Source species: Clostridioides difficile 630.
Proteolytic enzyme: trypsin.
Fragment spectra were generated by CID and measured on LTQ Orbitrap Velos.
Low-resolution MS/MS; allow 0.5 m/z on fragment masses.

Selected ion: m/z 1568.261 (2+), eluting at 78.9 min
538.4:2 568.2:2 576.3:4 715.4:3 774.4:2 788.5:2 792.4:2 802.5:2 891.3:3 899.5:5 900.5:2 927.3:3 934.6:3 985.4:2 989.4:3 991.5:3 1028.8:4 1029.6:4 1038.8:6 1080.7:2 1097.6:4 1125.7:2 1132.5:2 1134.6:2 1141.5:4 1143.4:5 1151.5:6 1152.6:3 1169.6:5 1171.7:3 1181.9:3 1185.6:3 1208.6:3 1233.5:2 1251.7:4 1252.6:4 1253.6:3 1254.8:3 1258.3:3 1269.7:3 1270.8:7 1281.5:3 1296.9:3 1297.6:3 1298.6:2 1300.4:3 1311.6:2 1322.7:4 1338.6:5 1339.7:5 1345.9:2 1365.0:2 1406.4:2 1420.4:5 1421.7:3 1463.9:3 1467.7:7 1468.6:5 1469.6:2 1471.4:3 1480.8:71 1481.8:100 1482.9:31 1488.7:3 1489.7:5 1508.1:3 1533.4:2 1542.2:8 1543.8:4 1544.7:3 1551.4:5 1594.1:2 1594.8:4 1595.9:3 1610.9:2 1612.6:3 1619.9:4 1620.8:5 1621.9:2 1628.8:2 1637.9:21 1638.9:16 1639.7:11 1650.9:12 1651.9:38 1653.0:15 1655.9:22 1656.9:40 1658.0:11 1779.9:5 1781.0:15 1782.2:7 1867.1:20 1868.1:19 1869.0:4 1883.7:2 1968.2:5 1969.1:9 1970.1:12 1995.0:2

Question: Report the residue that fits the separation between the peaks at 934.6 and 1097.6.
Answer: The difference is 163.0, which corresponds to tyrosine (Y), residue mass 163.1.

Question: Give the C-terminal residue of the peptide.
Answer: K = lysine.

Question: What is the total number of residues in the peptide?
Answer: Residue count: 27.

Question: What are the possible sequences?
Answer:
#1 NFDSEVLEYATSEGIPELLEALQNYYK (99%)

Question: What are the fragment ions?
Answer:
576.3 b5-NH3
715.4 y5
788.5 b7-NH3
899.5 y7
900.5 y7 13C
934.6 b8
1097.6 b9
1141.5 y9
1151.5 b10-NH3
1152.6 b10-NH3 13C
1251.7 b11-H2O
1269.7 b11
1338.6 b12-H2O
1463.9 y12-NH3
1467.7 b13-H2O
1480.8 y12
1637.9 b15-H2O
1638.9 b15-H2O 13C
1650.9 y14
1655.9 b15
1779.9 y15
1867.1 y16
1868.1 y16 13C
1968.2 y17
1995.0 b18

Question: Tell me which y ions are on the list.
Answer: y5, y7, y9, y12, y14, y15, y16 and y17.

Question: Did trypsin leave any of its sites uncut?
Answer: No missed sites.

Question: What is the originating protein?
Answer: Aminotransferase (aspB, Q18BK6), residues 54 to 80.

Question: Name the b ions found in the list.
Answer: b8, b9, b11, b15 and b18.